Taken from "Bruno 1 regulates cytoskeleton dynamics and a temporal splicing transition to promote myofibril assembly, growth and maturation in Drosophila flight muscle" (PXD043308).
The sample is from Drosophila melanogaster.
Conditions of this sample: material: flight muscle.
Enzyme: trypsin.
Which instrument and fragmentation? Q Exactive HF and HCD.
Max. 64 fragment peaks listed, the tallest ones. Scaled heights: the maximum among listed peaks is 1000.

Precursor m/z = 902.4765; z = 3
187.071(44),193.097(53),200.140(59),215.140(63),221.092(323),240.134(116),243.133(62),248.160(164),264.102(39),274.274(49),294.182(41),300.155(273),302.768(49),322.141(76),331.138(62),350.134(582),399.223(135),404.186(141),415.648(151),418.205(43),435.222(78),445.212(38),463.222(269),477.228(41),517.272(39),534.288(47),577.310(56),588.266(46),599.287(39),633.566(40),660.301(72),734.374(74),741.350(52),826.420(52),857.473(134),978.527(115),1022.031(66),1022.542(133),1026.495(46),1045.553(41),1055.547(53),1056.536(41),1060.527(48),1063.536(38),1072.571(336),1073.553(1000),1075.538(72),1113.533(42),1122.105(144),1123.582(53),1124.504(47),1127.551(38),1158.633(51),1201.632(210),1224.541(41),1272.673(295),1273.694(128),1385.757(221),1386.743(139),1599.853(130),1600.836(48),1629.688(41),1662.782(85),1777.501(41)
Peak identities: 248.160 (y2) | 477.228 (y4) | 734.374 (y7) | 1073.553 (y10) | 1201.632 (y11) | 1272.673 (y12) | 1385.757 (y13) | 1599.853 (y15) | 978.527 (y18²⁺) | 1022.031 (y19²⁺) | 1072.571 (y20²⁺) | 1122.105 (y21²⁺) | 221.092 (b2) | 350.134 (b3) | 463.222 (b4) | 1055.547 (y10-H2O) | 1056.536 (y10-NH3) | 445.212 (b4-H2O) | 193.097 (a2) | 322.141 (a3) | 435.222 (a4) | 187.071 (int GE) | 200.140 (int AK) | 215.140 (int EL-CO) | 243.133 (int EL) | 300.155 (int GEL) | 331.138 (int SGW) | 399.223 (int GELV) | 1022.542 (y19²⁺ 13C)
Best candidate: YGELVTSGWIDVLAKPEISGLNDTK (confidence 0.99)
Mods: none
Calculated mass: 2704.3960 Da
Precursor error: +4.3 ppm
Explained intensity: 70%
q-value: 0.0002
From protein: Protein Obscurin (Obsc, A8DYP0)
Position in protein: 2003-2027
Protein's organism: Drosophila melanogaster
Residues whose order the peaks leave open: Y1-G2, G8-I10, D11-V12, P16-I18, S19-L21, N22-D23, T24-K25